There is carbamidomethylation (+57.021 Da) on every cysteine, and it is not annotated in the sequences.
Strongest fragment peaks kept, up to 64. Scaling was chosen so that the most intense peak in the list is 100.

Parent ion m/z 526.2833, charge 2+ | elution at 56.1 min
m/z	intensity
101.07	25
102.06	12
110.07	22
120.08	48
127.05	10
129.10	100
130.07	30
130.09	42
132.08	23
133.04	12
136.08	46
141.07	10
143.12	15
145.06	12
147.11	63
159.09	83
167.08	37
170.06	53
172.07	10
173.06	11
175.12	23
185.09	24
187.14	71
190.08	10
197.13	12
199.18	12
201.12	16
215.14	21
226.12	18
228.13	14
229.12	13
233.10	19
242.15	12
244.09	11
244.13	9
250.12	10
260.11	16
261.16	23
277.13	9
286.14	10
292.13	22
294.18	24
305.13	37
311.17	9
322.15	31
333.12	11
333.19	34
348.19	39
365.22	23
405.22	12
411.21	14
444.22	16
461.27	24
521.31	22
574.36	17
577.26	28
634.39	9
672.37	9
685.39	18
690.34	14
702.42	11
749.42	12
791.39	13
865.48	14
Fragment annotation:
  147.11 y1 +K
  261.16 y2 +N
  348.19 y3 +S
  461.27 y4 +L
  574.36 y5 +L
  702.42 y6 +Q
  865.48 y7 +Y
  129.10 y1-H2O
  130.09 y1-NH3
  244.13 y2-NH3
  685.39 y6-NH3
  322.15 a2
  405.22 int(YQL)
  101.07 imm(Q)
  136.08 imm(Y)
  159.09 imm(W)
Best match: WYQLLSNK (very strong, 99%)
Modified residues: none; Mass error: +2.1 ppm; Intensity explained: 38%; Bonds covered: 7 of 7; Taxon: Homo sapiens; Measured neutral mass: 1050.552 Da

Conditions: The sample is from Homo sapiens. Centrosomes purified from human material in two independent preparations; proteins analysed by nanoLC-MS/MS on a Q Exactive. The sample: material: purified centrosomes; extract: centrosome fraction; method: nanoLC-MS/MS, Q Exactive. The protease here was trypsin. Method used for fragmentation: HCD.